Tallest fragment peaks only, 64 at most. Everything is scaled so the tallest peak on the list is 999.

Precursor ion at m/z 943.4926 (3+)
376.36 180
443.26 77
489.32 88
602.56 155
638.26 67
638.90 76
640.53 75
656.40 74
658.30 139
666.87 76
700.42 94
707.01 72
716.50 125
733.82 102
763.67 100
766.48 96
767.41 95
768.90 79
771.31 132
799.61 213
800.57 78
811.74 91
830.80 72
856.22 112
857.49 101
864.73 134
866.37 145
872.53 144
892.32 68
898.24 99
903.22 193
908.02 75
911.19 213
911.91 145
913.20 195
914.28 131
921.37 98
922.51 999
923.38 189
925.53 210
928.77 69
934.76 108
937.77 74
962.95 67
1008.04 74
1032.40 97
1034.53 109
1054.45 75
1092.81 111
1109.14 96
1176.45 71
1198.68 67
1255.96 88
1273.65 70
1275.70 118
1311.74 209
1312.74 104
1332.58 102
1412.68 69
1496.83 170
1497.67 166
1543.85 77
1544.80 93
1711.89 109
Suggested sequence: [+229.1629]-GENGIVGPTGSVGAAGPSGPNGPPGPVGSR
Assignment confidence: 90%
Molecular formula: C117[13C]4H195N36[15N]O41 | Calculated mass: 2827.4416 Da | Precursor mass error: +5.1 ppm | Explained intensity: 23% | Cleavages seen: 8 of 29 | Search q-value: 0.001 | From protein: Collagen alpha-2(I) chain (Col1a2, Q01149) | Location: 754-783 | Order taken from the database: G1-I5, G7-S11, V12-A15, P17-G19, P20-G22, P23-V27, G28-R30
Assigned peaks:
y14++	638.26
y15++	666.87
b5	700.42
y8	766.48
b6	799.61
b6 iso1	800.57
b19++	898.24
a8	925.53
b22++	1032.40
y11	1034.53
b11	1198.68
b27++	1255.96
y14	1275.70
y15	1332.58
b15	1496.83
b15 iso1	1497.67

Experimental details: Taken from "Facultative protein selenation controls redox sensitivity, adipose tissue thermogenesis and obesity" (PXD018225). The sample under study is from Mus musculus. The digesting enzyme was trypsin. The fragmentation method was CID, and the measurements were made on LTQ Orbitrap Velos. Fragment m/z values are accurate only to about 0.5.